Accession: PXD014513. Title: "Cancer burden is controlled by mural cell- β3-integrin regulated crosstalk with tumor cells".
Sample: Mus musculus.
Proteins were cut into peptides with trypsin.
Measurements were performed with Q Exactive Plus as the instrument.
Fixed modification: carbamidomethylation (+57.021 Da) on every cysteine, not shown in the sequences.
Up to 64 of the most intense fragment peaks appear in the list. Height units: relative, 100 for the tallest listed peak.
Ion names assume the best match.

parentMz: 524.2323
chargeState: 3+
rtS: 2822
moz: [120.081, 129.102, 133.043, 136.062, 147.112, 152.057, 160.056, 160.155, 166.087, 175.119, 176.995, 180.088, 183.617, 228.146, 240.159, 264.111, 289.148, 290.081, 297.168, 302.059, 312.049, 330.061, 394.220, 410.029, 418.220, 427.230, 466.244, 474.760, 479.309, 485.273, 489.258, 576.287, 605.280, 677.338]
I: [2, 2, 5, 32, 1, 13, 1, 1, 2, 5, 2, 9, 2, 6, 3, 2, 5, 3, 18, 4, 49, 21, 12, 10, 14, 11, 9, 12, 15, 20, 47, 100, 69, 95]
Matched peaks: 175.119 y1, 418.220 y3, 489.258 y4, 576.287 y5, 677.338 y6, 228.146 b2, 605.280 b5, 297.168 b3-H3PO4, 394.220 b4-H3PO4, 290.081 internal-CE, 133.043 immonium C(cam)
Plausible peptides: {"RAS(ph)PLCETSAGWR": 0.99}
PTMs: phosphorylation on S3; Chemical formula: C62H100N21O23PS; Calculated monoisotopic mass: 1569.6759 Da; Precursor mass error: -0.5 ppm; Bond coverage: 7 of 12; Protein's organism: Mus musculus; Measured neutral mass: 1569.675 Da